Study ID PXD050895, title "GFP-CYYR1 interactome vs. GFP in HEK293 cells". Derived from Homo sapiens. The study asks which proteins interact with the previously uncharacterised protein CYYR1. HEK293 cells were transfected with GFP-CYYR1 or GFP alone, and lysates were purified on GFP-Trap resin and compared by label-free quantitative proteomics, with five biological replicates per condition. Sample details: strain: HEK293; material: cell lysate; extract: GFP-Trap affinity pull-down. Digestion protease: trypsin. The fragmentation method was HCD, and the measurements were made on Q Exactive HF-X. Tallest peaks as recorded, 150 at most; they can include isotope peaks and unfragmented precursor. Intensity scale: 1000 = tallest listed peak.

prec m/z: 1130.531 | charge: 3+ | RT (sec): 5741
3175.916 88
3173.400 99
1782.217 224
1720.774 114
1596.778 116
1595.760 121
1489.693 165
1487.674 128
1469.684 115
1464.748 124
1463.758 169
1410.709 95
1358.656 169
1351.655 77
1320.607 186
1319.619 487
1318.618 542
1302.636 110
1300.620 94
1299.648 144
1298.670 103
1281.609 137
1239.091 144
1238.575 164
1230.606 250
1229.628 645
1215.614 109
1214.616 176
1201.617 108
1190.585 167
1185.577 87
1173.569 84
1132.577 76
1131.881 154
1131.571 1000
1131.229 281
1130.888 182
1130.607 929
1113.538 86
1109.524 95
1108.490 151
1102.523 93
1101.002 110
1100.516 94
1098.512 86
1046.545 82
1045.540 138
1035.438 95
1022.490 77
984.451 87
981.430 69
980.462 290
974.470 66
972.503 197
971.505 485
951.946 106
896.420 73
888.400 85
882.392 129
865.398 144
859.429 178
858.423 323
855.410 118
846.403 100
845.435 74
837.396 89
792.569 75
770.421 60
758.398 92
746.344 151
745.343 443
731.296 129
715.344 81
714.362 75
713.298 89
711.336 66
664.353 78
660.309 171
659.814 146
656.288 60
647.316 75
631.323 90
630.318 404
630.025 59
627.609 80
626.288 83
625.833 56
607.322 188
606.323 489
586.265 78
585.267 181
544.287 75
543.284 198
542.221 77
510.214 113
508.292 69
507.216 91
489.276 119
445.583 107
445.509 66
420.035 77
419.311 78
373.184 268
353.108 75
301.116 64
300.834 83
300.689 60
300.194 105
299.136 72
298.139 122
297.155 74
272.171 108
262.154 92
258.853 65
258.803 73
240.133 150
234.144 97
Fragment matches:
m/z 234.144: y(2)
m/z 606.323: y(5)
m/z 607.322: y(5) 13C
m/z 659.814: y(13)(2+)
m/z 660.309: y(13)(2+) 13C
m/z 715.344: y(14)-17(2+)
m/z 837.396: y(16)-17(2+)
m/z 865.398: y(8)
m/z 951.946: y(18)(2+)
m/z 1100.516: y(21)(2+)
m/z 1108.490: y(11)
m/z 1190.585: b(12)
m/z 1300.620: y(13)-18
m/z 1318.618: y(13)
m/z 1319.619: y(13) 13C
m/z 1469.684: b(15)-18
m/z 1487.674: b(15)
Sequences that fit:
* STPVSQLGSADFPEAPDPFQPLGADSGDPFQSK (toss-up, 60%)